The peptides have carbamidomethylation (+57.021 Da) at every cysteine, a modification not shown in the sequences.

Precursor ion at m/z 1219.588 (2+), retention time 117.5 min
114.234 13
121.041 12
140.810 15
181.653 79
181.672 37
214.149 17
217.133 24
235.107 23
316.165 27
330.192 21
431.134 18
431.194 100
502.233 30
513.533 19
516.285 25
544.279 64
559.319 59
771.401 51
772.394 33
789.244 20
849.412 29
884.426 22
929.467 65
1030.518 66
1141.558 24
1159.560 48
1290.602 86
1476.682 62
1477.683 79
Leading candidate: AYAPFADLIWMETGTPDLEAAR - 0.90
PTMs: none; Source protein: Isocitrate lyase (icl, P9WKK7); Position in protein: 274-295; Stretches of unproven order: A1-Y2, A3-L8, G14-T15, P16-D17, L18-R22
Annotated peaks:
559.32,y5
771.40,y7
929.47,y9
1030.52,y10
1159.56,y11
1290.60,y12
1476.68,y13
235.11,b2
849.41,b8
1141.56,y11-H2O
316.17,APF internal
431.19,PFAD internal
544.28,PFADL internal
1477.68,y13 isotope

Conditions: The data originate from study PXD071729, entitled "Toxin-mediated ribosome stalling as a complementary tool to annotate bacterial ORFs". The sample derives from Mycobacterium tuberculosis H37Rv. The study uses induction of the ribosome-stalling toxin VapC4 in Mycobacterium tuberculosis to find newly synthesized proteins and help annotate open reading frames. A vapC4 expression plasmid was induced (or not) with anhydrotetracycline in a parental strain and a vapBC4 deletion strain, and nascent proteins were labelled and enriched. The digest was prepared with trypsin. The instrument used was Orbitrap Eclipse.